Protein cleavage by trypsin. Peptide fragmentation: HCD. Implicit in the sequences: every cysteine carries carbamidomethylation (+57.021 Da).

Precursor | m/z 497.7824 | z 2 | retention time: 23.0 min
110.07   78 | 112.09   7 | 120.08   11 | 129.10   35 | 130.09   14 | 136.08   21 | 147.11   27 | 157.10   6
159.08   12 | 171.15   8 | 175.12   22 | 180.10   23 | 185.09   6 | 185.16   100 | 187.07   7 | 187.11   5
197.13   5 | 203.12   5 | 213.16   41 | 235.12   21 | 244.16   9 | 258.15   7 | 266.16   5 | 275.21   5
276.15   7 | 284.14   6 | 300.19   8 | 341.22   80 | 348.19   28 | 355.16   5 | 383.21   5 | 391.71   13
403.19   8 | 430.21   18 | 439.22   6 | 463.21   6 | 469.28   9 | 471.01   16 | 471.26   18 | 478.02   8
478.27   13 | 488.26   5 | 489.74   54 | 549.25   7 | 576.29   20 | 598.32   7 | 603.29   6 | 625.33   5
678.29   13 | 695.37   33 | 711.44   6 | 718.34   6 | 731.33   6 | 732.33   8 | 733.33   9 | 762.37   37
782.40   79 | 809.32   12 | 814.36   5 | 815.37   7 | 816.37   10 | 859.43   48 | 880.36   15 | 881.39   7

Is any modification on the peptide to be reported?
No modifications to list.

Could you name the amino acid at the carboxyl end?
K, lysine.

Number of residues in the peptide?
It has 9 residues.

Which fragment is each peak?
y1 = 147.11; y2 = 244.16; y3 = 341.22; y4 = 469.28; y5 = 598.32; y6 = 695.37; y6(2+) = 348.19; y7 = 782.40; y7(2+) = 391.71; b2 = 213.16; b3 = 300.19; y1-18 = 129.10; y1-17 = 130.09; a2 = 185.16; PEQ internal = 355.16

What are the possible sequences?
{"LVSPEQPPK": "very high"}

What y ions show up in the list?
y1, y2, y3, y4, y5, y6 and y7.

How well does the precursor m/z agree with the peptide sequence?
The error is +0.8 ppm relative to the theoretical m/z of 497.7820.

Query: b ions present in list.
b2 and b3.